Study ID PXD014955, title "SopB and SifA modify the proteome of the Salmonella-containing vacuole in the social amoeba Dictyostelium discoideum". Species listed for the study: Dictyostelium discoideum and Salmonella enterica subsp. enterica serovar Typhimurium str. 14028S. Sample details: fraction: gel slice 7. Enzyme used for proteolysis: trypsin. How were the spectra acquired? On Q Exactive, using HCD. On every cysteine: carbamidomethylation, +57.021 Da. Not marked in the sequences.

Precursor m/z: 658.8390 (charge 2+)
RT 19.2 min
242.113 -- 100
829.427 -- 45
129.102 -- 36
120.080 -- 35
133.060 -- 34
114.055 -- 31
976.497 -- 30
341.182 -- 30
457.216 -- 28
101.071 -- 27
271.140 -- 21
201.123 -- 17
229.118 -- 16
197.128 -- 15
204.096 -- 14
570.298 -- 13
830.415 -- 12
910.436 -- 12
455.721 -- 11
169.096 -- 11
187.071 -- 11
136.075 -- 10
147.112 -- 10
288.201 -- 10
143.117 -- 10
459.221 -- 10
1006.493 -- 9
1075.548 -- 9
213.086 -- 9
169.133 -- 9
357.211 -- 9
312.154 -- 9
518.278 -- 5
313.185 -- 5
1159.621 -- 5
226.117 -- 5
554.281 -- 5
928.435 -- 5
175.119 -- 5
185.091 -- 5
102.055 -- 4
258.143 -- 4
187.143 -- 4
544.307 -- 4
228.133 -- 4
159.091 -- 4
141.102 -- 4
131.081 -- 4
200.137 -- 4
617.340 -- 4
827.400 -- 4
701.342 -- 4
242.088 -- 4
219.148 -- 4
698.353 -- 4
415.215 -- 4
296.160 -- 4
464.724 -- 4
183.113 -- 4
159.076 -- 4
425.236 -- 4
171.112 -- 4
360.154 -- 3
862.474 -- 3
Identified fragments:
101.071: imm Q
102.055: imm E
114.055: b1
120.080: imm F
129.102: y1-H2O
147.112: y1
242.113: b2
258.143: y2-H2O
312.154: internal-PDV
313.185: a3
341.182: b3
360.154: internal-FPD
415.215: y7(2+)
425.236: internal-PDVI
459.221: internal-VFPD
518.278: y4
554.281: internal-PDVIE
617.340: y5
829.427: y7
976.497: y8
1075.548: y9
Call: (+42.01)-AQVFPDVIEEK, confident
Elemental formula: C60H93N13O20
Error: -1.9 ppm
Matched intensity: 52%
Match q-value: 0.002
Source protein: ABC transporter H family member 2 (abcH2, Q8T664)